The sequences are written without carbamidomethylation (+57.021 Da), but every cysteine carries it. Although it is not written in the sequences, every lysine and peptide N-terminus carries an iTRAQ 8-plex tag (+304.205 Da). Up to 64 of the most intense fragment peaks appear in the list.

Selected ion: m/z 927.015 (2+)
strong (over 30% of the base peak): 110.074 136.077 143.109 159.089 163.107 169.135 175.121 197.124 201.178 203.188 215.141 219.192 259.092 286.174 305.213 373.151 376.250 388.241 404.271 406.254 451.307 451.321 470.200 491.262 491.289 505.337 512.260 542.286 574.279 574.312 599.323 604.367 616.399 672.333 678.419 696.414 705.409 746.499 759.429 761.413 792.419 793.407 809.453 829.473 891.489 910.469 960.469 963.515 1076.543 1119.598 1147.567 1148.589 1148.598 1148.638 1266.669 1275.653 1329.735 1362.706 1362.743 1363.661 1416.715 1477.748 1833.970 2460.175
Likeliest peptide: ADLTTMSIEGLLER
Chance of being right: 0.99
Modified residues: only the fixed ones; Formula: C72[13C]7H137N20[15N]O27S; Matched intensity: 18%; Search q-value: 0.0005; Order not shown by the fragments: T5-S7, I8-E9, G10-E13
Matched peaks:
- 175.121: y1
- 829.473: y7
- 1148.598: y10
- 1362.743: y12
- 1477.748: y13
- 376.250: b1
- 604.367: b3
- 705.409: b4
- 1266.669: b9
- 1119.598: b8-H2O
- 305.213: intact tag

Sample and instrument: The material is from Arachis hypogaea. Peptides were produced with trypsin as the protease. The instrument used was TripleTOF 5600.